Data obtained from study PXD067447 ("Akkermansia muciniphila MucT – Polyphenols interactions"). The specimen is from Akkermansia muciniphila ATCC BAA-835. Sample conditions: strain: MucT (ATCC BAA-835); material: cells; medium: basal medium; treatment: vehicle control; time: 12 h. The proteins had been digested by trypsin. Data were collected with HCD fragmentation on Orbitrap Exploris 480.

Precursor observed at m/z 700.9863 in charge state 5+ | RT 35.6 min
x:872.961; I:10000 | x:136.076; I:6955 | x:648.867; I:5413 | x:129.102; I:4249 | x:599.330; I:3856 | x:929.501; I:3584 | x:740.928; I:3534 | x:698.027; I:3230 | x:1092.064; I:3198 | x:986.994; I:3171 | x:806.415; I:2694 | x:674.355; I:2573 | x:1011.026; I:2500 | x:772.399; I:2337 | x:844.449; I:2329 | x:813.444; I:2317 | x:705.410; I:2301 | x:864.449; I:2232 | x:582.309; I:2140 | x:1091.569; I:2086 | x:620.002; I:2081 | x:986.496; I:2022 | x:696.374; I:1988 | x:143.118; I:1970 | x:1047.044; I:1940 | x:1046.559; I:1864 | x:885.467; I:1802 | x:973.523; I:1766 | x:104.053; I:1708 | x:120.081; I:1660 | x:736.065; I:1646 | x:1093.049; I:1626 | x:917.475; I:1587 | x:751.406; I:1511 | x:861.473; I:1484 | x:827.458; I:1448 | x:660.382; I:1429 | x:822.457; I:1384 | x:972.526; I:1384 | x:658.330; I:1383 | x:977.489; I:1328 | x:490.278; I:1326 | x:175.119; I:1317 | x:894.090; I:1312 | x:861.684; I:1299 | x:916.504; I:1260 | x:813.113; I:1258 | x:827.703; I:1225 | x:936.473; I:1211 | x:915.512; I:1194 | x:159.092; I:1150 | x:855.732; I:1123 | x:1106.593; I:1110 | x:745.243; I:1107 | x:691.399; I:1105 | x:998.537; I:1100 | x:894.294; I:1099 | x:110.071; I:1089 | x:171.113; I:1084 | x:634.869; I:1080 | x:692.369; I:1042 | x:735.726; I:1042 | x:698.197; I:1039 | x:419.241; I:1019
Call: VAKVRLTNGEEVIAYIGGEGHNLQEHSIVLVR 90%
Mods: none; Theoretical neutral mass: 3499.8899 Da; Precursor mass error: +1.5 ppm; Intensity explained: 51%; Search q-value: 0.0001; Organism: Akkermansia muciniphila
Peak assignments: 110.07 -> imm H; 136.08 -> imm Y; 143.12 -> a2; 171.11 -> b2; 175.12 -> y1; 582.31 -> y16+++; 599.33 -> b11++; 620.00 -> y17+++; 648.87 -> b12++; 674.36 -> y18+++; 698.03 -> y19+++; 705.41 -> b13++; 735.73 -> y20+++; 736.07 -> y20+++ isotope; 740.93 -> b14++; 751.41 -> y13++; 813.44 -> b15-H2O++; 822.46 -> b15++; 844.45 -> y15++; 864.45 -> y16-NH3++; 872.96 -> y16++; 929.50 -> y17++; 1011.03 -> y18++; 1046.56 -> y19++
Likely interfering peptide: VFVHTNKNFRLPEDGDTPIIMVGPGTGIAPFR/5 at m/z 699.97, with 419.24 -> y3; 490.28 -> y4; 660.38 -> y6; 972.53 -> y10